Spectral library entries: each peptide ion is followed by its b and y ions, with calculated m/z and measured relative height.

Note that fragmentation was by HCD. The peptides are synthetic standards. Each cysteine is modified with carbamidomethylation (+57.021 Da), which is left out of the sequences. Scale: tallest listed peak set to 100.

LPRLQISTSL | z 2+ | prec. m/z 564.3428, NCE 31
132.102 <36.0> (y1)
219.134 <100.0> (y2)
304.698 <15.0> (b5(2+))
320.182 <10.0> (y3)
361.240 <11.0> (b6(2+))
367.245 <7.0> (b3)
404.756 <10.0> (b7(2+))
455.279 <6.0> (b8(2+))
480.329 <5.0> (b4)
608.388 <72.0> (b5)
721.472 <66.0> (b6)
808.504 <56.0> (b7)
909.552 <68.0> (b8)
996.584 <25.0> (b9)
1014.594 <18.0> (y9)

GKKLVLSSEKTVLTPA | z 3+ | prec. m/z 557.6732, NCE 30
186.124 <4.0> (b2)
187.108 <100.0> (y2)
288.155 <5.0> (y3)
314.219 <2.0> (b3)
427.303 <4.0> (b4)
526.371 <7.0> (b5)
586.356 <3.0> (b11(2+))
635.890 <5.0> (b12(2+))
639.455 <7.0> (b6)
692.432 <8.0> (b13(2+))
726.487 <2.0> (b7)
742.956 <25.0> (b14(2+))
743.448 <19.0> (y14(2+))
858.493 <1.0> (y8)
942.562 <1.0> (b9)
1171.704 <1.0> (b11)

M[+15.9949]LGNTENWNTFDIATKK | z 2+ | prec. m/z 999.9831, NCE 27
147.113 <22.0> (y1)
261.127 <67.0> (b2)
275.208 <31.0> (y2)
318.148 <27.0> (b3)
376.255 <46.0> (y3)
432.191 <32.0> (b4)
447.293 <100.0> (y4)
533.239 <24.0> (b5)
560.377 <76.0> (y5)
662.281 <15.0> (b6)
675.404 <41.0> (y6)
776.324 <16.0> (b7)
784.391 <15.0> (y13(2+))
822.472 <44.0> (y7)
841.413 <26.0> (y14(2+))
869.923 <77.0> (y15(2+))
923.520 <43.0> (y8)
926.465 <5.0> (y16(2+))
962.404 <20.0> (b8)
1037.563 <80.0> (y9)
1177.494 <7.0> (b10)
1223.642 <66.0> (y10)
1337.685 <86.0> (y11)
1439.590 <17.0> (b12)
1466.727 <51.0> (y12)
1567.775 <49.0> (y13)
1681.818 <20.0> (y14)
1738.839 <24.0> (y15)

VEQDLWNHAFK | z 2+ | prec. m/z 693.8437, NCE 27
147.113 <31.8> (y1)
229.118 <83.0> (b2)
294.181 <37.5> (y2)
357.177 <29.5> (b3)
365.218 <26.1> (y3)
401.703 <2.3> (y6(2+))
458.245 <6.8> (y7(2+))
472.204 <36.4> (b4)
502.277 <29.5> (y4)
515.759 <2.3> (y8(2+))
547.257 <3.4> (b9(2+))
579.788 <90.9> (y9(2+))
585.288 <19.3> (b5)
616.320 <53.4> (y5)
644.309 <68.2> (y10(2+))
771.367 <10.2> (b6)
802.399 <100.0> (y6)
885.410 <4.5> (b7)
915.484 <51.1> (y7)
1022.469 <12.5> (b8)
1030.510 <80.7> (y8)
1093.506 <19.3> (b9)
1158.569 <60.2> (y9)
1240.575 <15.9> (b10)
1287.612 <10.2> (y10)

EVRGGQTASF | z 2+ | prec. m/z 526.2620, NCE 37
166.086 <100.0> (y1)
229.118 <1.0> (b2)
253.118 <71.0> (y2)
314.164 <2.0> (b6(2+))
364.688 <4.0> (b7(2+))
385.219 <7.0> (b3)
443.723 <1.0> (b9(2+))
499.262 <7.0> (b5)
627.321 <34.0> (b6)
728.369 <43.0> (b7)
799.406 <42.0> (b8)
823.406 <4.0> (y8)
886.438 <16.0> (b9)

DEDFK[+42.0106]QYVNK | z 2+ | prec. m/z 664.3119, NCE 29
147.113 <74.0> (y1)
245.077 <82.0> (b2)
261.156 <98.0> (y2)
360.104 <99.0> (b3)
360.224 <47.0> (y3)
484.764 <13.0> (y7(2+))
507.172 <15.0> (b4)
523.287 <64.0> (y4)
651.346 <84.0> (y5)
677.278 <10.0> (b5)
821.452 <100.0> (y6)
1083.547 <96.0> (y8)

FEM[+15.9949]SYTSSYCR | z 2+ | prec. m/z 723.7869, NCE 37
175.119 <18.0> (y1)
277.118 <37.0> (b2)
335.150 <11.0> (y2)
424.154 <12.0> (b3)
498.213 <14.0> (y3)
585.245 <27.0> (y4)
672.277 <59.0> (y5)
773.325 <100.0> (y6)
936.388 <56.0> (y7)
1023.420 <89.0> (y8)
1170.455 <9.0> (y9)

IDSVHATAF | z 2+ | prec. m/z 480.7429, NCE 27
166.086 <100.0> (y1)
229.118 <30.0> (b2)
237.123 <18.0> (y2)
316.150 <3.0> (b3)
362.685 <4.0> (b7(2+))
366.687 <3.0> (y7(2+))
546.267 <14.0> (y5)
552.278 <8.0> (b5)
623.315 <12.0> (b6)
645.336 <4.0> (y6)
724.362 <23.0> (b7)
732.367 <43.0> (y7)
795.400 <37.0> (b8)
847.394 <62.0> (y8)

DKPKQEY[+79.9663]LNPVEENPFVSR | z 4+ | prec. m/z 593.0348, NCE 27
175.119 <2.0> (y1)
244.129 <6.0> (b2)
262.151 <8.0> (y2)
303.174 <49.0> (y5(2+))
360.195 <3.0> (y6(2+))
361.219 <23.0> (y3)
464.890 <2.0> (b11(3+))
485.208 <2.0> (b7(2+))
508.288 <17.0> (y4)
541.750 <6.0> (b8(2+))
587.299 <7.0> (y10(2+))
598.771 <100.0> (b9(2+))
605.341 <68.0> (y5)
647.297 <28.0> (b10(2+))
696.832 <26.0> (b11(2+))
719.383 <13.0> (y6)
761.353 <29.0> (b12(2+))
825.874 <20.0> (b13(2+))
848.426 <13.0> (y7)
882.896 <21.0> (b14(2+))
977.469 <28.0> (y8)
1082.492 <4.0> (b8)
1196.535 <13.0> (b9)